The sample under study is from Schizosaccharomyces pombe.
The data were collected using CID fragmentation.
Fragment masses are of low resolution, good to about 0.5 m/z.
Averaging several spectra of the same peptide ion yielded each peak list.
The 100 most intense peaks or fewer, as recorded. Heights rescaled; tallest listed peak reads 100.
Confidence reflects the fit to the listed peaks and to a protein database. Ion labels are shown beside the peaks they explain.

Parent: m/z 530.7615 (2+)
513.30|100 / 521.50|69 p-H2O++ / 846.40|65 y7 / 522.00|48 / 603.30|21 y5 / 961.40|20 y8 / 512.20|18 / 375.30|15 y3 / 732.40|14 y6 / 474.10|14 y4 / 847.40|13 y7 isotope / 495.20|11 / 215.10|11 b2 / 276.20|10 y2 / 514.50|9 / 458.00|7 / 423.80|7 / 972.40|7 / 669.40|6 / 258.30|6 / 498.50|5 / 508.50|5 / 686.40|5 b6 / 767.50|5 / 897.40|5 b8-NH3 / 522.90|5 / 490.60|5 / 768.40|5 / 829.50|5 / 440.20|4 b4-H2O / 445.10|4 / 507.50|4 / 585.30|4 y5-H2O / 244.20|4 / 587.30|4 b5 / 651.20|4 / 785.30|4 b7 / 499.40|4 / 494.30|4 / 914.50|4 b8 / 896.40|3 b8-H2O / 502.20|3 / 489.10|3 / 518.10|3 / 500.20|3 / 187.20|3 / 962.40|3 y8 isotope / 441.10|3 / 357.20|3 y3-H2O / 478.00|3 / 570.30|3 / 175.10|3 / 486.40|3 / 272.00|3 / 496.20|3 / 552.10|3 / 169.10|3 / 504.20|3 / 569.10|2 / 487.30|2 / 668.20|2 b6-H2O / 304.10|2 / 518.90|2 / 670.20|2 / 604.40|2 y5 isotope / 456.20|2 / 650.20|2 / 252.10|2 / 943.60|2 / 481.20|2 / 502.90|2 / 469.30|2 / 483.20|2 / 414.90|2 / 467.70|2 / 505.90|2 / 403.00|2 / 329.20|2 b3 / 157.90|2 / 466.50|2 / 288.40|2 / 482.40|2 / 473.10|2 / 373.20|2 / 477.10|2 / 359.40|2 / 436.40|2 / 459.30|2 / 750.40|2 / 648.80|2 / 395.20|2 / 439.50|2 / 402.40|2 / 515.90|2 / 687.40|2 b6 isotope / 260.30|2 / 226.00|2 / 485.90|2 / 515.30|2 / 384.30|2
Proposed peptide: VDNEEVVEK
Conf.: 0.99
Matched intensity: 43%
Backbone bonds with an ion: 8 of 8
Protein match: Long-chain-fatty-acid--CoA ligase 2 (lcf2, Q9P7D7)
Position in protein: 79-87
Protein's organism: Schizosaccharomyces pombe